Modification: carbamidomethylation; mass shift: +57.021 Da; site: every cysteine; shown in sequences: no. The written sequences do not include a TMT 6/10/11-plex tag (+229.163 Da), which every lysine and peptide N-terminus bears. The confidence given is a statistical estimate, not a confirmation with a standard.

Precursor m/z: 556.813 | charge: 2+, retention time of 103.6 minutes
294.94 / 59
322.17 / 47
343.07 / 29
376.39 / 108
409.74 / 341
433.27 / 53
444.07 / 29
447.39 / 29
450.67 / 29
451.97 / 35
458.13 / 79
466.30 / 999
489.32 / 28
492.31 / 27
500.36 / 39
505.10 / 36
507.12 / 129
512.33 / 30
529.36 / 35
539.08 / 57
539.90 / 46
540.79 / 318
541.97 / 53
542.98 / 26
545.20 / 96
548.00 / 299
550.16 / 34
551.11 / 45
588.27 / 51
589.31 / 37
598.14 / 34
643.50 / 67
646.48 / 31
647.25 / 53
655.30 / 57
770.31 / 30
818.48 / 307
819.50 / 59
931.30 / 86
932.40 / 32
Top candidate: LPSQYIY [45%] or LPSQYLY [45%]
Mass alone cannot separate the I and L versions.
Measured neutral mass: 1111.611 Da
Peak labels (first sequence): 294.94 = y2+, 458.13 = y3+, 770.31 = y6+, 343.07 = b1+, 818.48 = b5+, 931.30 = b6+, 548.00 = parent-H2O++, 819.50 = b5+ iso1, 932.40 = b6+ iso1

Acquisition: This sample is of Mus musculus origin. Recorded for this sample: material: jejunal tissue. The digest was prepared with trypsin. MS/MS on Orbitrap Fusion Lumos, fragmentation by CID. Fragment m/z values are accurate only to about 0.5.